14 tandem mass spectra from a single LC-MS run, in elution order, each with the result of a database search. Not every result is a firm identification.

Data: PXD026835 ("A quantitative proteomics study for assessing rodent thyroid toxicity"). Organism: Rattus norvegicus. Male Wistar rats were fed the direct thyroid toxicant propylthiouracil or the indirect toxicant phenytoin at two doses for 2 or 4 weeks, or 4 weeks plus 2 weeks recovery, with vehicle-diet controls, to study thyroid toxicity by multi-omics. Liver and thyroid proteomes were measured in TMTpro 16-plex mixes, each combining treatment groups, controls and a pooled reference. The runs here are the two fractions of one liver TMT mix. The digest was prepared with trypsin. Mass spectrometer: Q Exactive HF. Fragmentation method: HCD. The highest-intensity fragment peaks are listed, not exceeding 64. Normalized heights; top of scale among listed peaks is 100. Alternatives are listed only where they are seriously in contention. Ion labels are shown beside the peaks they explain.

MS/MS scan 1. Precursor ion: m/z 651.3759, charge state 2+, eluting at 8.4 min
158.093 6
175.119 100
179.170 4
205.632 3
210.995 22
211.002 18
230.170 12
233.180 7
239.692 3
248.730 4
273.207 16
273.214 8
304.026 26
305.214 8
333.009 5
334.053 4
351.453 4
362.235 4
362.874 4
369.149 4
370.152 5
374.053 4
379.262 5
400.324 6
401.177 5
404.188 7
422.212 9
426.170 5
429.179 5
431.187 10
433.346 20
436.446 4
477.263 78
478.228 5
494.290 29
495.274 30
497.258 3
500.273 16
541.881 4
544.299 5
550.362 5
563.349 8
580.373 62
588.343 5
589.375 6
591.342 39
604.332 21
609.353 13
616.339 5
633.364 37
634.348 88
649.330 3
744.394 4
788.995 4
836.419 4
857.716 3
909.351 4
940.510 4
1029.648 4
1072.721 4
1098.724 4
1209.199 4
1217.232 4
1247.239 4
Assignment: no peptide assigned

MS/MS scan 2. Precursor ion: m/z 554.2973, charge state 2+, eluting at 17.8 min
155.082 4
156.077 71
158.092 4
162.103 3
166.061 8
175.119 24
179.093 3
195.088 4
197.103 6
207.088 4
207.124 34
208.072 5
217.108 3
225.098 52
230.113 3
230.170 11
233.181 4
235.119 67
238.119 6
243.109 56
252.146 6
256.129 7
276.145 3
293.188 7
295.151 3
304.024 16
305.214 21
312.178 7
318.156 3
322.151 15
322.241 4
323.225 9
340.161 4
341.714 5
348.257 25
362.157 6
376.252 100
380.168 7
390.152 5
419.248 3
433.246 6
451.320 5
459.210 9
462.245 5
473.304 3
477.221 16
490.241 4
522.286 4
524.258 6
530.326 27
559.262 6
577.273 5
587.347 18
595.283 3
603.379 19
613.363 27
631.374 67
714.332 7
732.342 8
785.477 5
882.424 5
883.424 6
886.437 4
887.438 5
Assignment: unassigned

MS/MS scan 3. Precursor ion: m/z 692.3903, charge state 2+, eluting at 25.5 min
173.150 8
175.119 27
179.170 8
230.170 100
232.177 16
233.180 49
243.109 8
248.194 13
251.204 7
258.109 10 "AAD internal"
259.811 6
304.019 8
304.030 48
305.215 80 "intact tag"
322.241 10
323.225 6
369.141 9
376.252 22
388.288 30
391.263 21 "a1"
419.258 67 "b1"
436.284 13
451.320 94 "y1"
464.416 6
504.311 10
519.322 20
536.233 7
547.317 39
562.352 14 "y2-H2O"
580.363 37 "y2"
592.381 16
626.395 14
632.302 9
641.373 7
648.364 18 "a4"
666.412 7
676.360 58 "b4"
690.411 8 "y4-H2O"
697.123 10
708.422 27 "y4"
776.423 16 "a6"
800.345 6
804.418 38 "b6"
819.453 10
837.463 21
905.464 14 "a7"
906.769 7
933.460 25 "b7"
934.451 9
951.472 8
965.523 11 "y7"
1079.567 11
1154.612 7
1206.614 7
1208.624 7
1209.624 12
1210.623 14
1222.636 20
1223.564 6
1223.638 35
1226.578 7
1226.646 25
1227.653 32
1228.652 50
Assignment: (tmtpro)-NAADGAEK(tmtpro) - long shot, 35%

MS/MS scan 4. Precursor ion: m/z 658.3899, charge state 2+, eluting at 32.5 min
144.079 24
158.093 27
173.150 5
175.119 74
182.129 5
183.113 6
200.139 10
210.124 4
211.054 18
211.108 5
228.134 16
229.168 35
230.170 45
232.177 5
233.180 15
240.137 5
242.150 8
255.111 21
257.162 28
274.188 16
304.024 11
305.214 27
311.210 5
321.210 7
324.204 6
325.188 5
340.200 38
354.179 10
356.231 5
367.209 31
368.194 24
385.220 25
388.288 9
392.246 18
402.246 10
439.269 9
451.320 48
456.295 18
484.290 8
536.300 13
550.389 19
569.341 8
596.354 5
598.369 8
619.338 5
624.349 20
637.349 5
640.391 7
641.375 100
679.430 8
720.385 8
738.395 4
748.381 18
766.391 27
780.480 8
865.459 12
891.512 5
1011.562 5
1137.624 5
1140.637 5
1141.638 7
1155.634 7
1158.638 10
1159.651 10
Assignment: none found

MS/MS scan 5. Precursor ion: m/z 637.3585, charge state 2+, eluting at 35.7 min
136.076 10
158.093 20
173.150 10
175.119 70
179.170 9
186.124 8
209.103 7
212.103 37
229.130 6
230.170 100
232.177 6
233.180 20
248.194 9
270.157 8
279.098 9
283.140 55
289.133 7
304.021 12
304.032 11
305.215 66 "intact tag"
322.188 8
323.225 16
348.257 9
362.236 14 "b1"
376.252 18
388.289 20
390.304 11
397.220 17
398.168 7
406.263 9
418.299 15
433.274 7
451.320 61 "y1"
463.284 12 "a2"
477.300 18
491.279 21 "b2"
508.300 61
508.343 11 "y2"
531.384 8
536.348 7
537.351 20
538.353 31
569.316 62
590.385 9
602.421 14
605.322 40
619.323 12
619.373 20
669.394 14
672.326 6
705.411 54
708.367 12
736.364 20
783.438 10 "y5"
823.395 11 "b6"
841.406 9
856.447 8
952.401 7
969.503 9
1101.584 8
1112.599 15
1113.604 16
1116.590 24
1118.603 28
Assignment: (tmtpro)-GEAGM(ox)GK(tmtpro) - toss-up, 50%

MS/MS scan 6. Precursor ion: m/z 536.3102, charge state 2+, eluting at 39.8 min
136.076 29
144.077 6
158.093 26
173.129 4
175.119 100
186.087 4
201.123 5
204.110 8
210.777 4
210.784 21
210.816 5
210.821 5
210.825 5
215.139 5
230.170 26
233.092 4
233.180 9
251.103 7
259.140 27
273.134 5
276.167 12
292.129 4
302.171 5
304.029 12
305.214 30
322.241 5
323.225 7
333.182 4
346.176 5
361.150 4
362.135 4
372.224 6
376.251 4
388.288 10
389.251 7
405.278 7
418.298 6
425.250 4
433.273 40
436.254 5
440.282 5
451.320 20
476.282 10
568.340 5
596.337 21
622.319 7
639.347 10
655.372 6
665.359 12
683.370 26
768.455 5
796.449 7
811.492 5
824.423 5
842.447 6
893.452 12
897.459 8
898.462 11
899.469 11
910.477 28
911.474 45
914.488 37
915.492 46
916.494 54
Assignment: none found

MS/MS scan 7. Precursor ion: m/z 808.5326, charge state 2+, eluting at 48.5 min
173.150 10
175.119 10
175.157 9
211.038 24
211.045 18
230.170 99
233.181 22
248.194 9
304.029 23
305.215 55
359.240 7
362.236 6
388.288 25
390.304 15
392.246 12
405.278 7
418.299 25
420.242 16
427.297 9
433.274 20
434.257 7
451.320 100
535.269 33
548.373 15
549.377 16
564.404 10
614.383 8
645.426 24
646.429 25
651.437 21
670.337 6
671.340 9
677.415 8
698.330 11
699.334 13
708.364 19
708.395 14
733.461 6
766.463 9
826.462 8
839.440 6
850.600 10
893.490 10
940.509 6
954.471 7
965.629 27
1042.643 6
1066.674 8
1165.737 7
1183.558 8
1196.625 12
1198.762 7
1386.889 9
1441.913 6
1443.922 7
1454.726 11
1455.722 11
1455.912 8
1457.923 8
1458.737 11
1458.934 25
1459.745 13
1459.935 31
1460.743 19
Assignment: unknown

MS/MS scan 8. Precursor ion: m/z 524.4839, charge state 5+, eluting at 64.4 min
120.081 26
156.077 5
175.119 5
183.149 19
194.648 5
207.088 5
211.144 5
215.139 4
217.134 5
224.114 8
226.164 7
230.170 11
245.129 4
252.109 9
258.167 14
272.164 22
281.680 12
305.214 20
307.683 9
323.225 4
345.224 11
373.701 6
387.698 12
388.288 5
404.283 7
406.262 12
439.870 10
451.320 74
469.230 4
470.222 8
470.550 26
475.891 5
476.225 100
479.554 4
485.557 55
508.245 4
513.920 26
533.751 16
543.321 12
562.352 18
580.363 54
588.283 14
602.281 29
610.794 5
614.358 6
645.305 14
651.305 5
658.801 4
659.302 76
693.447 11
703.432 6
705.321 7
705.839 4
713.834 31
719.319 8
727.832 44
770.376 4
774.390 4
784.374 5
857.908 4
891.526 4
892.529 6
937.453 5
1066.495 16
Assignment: unassigned

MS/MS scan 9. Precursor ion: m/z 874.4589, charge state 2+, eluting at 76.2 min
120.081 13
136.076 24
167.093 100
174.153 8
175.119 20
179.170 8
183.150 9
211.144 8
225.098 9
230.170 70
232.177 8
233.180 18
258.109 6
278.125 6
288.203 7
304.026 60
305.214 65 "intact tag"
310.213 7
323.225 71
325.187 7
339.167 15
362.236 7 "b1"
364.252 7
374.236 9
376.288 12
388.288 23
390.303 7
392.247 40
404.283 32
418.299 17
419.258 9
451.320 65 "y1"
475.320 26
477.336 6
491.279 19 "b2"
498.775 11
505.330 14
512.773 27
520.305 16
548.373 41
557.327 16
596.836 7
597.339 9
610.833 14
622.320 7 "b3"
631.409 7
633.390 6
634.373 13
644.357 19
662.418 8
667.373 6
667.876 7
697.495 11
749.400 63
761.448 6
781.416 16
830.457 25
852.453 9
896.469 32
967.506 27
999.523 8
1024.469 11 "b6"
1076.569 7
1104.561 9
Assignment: (tmtpro)-GEMTWDC(cam)IK(tmtpro) - long shot, 35%

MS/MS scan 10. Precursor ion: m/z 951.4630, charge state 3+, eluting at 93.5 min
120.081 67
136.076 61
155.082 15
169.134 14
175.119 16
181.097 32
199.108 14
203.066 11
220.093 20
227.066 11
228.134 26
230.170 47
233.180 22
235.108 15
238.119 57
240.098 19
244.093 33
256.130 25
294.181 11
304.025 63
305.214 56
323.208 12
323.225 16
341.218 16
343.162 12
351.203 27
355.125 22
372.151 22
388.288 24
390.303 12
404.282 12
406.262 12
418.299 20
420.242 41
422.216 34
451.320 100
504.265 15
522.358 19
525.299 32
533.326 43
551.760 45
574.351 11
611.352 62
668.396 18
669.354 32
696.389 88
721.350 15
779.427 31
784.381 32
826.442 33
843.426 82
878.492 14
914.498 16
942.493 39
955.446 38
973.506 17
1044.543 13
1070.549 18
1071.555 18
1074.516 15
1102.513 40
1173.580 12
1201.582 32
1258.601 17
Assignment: unassigned
Some peaks fit a peptide that may have been co-isolated: (tmtpro)-DLYM(ox)VQDQQMYAAFSQC(cam)K(tmtpro) (3+, m/z 950.80): 451.32: y1 | 533.33: b2 | 611.35: y2 | 696.39: b3 | 826.44: y4 | 843.43: b4 | 942.49: b5 | 973.51: y5 | 1044.54: y6 | 1070.55: b6

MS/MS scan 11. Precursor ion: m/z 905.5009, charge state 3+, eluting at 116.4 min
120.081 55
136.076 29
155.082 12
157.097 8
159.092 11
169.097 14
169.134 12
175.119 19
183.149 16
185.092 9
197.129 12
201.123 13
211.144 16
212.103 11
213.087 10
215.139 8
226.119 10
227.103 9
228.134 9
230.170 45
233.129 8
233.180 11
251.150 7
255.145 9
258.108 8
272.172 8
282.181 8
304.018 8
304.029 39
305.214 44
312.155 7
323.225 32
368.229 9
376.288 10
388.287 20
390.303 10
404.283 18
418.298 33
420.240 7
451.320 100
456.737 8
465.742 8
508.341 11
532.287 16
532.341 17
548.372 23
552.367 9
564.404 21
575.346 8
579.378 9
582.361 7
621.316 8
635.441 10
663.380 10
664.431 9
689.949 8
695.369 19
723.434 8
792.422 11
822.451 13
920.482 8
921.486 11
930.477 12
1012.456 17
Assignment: not identified

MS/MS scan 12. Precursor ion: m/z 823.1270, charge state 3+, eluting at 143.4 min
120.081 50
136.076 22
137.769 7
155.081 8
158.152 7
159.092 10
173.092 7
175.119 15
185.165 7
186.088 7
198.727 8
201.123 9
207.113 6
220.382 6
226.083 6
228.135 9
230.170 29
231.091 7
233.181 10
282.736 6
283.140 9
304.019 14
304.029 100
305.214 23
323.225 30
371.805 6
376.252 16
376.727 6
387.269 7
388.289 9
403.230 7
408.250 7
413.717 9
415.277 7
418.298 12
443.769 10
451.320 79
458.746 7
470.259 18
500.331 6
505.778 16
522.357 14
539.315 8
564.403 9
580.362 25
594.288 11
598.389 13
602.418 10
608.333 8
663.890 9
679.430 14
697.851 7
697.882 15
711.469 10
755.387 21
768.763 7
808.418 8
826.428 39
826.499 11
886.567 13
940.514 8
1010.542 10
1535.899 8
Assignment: unassigned

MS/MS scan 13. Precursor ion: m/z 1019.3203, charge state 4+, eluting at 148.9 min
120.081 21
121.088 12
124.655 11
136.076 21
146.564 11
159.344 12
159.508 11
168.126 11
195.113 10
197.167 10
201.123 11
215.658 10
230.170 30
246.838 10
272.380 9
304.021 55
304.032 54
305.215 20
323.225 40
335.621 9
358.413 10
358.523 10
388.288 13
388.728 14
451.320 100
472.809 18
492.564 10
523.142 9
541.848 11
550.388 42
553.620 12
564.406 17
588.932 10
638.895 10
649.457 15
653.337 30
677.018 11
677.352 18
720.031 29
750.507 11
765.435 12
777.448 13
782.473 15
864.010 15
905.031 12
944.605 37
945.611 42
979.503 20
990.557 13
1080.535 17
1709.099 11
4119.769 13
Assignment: unassigned

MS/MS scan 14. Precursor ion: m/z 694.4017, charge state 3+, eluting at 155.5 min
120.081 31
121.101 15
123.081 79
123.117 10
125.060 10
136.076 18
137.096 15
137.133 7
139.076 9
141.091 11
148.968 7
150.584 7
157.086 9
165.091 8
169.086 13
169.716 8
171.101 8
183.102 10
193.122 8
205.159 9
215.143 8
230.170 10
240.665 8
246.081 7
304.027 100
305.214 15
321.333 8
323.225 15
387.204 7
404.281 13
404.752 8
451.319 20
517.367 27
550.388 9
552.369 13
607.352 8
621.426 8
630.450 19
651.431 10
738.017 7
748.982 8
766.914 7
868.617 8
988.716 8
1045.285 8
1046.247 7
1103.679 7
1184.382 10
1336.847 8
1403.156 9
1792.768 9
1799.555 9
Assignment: unidentified